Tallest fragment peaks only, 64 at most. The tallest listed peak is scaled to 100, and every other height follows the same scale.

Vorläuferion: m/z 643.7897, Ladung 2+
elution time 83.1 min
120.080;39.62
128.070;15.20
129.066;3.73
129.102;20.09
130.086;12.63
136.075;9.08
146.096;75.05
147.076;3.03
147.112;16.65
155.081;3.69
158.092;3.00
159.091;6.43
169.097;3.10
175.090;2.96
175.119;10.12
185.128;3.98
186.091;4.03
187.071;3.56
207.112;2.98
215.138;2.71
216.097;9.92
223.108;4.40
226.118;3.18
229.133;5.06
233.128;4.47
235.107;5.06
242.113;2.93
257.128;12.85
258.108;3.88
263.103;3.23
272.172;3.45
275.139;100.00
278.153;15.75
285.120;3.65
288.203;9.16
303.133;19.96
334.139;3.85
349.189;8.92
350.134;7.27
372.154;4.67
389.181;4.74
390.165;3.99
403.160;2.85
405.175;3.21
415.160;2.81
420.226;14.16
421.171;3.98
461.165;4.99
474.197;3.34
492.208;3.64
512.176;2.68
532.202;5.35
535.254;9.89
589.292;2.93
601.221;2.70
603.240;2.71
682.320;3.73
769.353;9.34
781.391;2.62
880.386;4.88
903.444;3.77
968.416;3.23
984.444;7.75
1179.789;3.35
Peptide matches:
- (+26)-EFSQSFDAAMK | probable, 85%
Theoretical neutral mass: 1285.5649 Da; Share of listed intensity explained: 61%; Cleavages seen: 9 of 10; Protein's organism: Homo sapiens; Precursor neutral mass: 1285.565 Da
What each peak is: 275.14: a2+; 120.08: immonium F; 129.10: y1-H2O+; 303.13: b2+; 147.11: y1+; 278.15: y2+; 128.07: a1+; 420.23: y4+; 130.09: y1-NH3+; 216.10: internal SQ; 535.25: y5+; 769.35: y7+; 349.19: y3+; 984.44: y9+; 350.13: internal SFD; 235.11: internal FS; 880.39: y8-NH3+; 372.15: b3-H2O+; 390.17: b3+; 421.17: internal SFDA; 258.11: internal DAA; 334.14: internal FDA; 682.32: y6+; 285.12: b2-H2O+; 187.07: internal DA; 263.10: internal FD; 405.18: internal FDAA; 207.11: internal FS-CO

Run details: In terms of species, the sample is from Homo sapiens. Sample conditions: strain: OCI-AML5; material: cells. Protease for the digest: trypsin. Fragmentation was carried out by HCD, with Q Exactive HF as the instrument.